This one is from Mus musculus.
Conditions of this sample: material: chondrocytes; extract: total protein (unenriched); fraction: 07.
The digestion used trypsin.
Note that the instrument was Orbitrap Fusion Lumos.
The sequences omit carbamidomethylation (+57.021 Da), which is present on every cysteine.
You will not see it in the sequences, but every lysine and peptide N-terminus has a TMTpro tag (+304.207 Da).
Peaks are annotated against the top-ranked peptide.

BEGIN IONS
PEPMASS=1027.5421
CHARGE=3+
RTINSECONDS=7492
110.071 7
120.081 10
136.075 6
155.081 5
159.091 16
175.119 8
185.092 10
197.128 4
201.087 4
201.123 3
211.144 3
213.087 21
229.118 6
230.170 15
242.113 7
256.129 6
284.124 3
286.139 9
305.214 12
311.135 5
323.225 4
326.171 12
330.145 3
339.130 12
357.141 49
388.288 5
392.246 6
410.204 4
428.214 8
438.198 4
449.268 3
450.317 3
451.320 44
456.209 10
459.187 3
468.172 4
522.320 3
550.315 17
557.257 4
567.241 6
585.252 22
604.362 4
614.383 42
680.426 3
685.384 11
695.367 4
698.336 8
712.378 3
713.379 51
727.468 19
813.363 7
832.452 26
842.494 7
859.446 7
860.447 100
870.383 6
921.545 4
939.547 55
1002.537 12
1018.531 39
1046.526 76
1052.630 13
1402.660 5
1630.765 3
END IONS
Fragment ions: 451.320 is y(1) | 614.383 is y(2) | 727.468 is y(3) | 842.494 is y(4) | 939.547 is y(5) | 1052.630 is y(6) | 392.246 is b(1) | 449.268 is b(2) | 550.315 is b(3) | 713.379 is b(4) | 860.447 is b(5) | 1046.526 is b(6) | 1402.660 is b(10) | 1630.765 is b(12) | 921.545 is y(5)-H2O | 695.367 is b(4)-H2O | 522.320 is a(3) | 685.384 is a(4) | 832.452 is a(5) | 1018.531 is a(6) | 155.081 is internal-PG | 185.092 is internal-PD-CO | 201.123 is internal-VE-CO | 211.144 is internal-LP | 213.087 is internal-PD | 229.118 is internal-VE | 242.113 is internal-PGS | 286.139 is internal-IDG | 326.171 is internal-LPD | 357.141 is internal-PGSD | 456.209 is internal-PGSDV | 585.252 is internal-PGSDVE | 120.081 is immonium F | 136.075 is immonium Y | 159.091 is immonium W | 305.214 is tag ion
Sequence: SGTYFWPGSDVEIDGILPDIYK
P(correct): 99%
Mods: only the fixed ones
Chemical formula: C132[13C]14H216N26[15N]4O42
Theoretical neutral mass: 3079.6039 Da
Precursor mass error: +0.2 ppm
Matched intensity: 82%
Source protein: Ectonucleotide pyrophosphatase/phosphodiesterase family member 1 (Enpp1, P06802)
Organism: Mus musculus
Precursor neutral mass: 3079.604 Da